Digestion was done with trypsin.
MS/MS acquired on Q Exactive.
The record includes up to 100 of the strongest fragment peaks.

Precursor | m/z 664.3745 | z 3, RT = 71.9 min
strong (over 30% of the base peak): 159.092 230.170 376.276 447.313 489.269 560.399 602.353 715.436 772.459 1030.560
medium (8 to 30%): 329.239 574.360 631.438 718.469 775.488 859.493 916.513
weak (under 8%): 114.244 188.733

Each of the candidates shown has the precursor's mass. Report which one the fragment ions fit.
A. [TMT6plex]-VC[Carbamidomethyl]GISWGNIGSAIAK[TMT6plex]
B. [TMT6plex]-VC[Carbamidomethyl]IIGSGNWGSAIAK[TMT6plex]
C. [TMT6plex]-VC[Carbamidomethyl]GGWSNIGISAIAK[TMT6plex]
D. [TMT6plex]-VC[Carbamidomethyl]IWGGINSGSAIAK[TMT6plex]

B, which is [TMT6plex]-VC[Carbamidomethyl]IIGSGNWGSAIAK[TMT6plex].

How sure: firm
Fragment annotation: imm W at 159.09 | tag ion at 230.17 | b1+ at 329.24 | y1+ at 376.28 | y2+ at 447.31 | b2+ at 489.27 | y3+ at 560.40 | a3+ at 574.36 | b3+ at 602.35 | y4+ at 631.44 | b4+ at 715.44 | y5+ at 718.47 | b5+ at 772.46 | y6+ at 775.49 | b6+ at 859.49 | b7+ at 916.51 | b8+ at 1030.56